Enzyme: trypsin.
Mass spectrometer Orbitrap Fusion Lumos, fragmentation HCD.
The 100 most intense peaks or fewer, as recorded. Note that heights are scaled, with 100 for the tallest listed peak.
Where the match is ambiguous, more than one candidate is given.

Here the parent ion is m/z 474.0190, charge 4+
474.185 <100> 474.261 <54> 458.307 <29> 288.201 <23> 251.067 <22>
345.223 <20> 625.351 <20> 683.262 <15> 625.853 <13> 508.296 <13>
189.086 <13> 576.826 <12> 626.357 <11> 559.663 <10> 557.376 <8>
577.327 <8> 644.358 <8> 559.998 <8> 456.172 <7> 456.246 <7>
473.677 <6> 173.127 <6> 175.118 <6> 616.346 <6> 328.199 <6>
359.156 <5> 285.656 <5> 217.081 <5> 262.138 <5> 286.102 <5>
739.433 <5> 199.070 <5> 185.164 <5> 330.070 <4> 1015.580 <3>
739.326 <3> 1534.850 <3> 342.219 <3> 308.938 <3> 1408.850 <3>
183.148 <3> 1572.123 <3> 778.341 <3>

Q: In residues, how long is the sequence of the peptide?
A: 18 residues long.

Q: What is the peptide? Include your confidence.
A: DTSLKVPHGESGKVIGIR
Match confidence: confident

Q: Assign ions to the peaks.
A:
| m/z | ion |
|---|---|
| 175.118 | y1 |
| 189.086 | a2 |
| 199.070 | b2-H2O |
| 217.081 | b2 |
| 286.102 | b3-H2O |
| 288.201 | y2 |
| 328.199 | y3-NH3 |
| 345.223 | y3 |
| 458.307 | y4 |
| 508.296 | y10++ |
| 557.376 | y5 |
| 559.663 | y16+++ |
| 559.998 | y16+++ M+1 |
| 576.826 | y11++ |
| 577.327 | y11++ M+1 |
| 616.346 | y12-H2O++ |
| 625.351 | y12++ |
| 625.853 | y12++ M+1 |
| 626.357 | y12++ M+2 |
| 644.358 | b6 |
| 1015.580 | y10 |

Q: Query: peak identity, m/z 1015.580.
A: The peak at m/z 1015.580 is the ion y10, which here means the last 10 residues (GESGKVIGIR), charge 1+.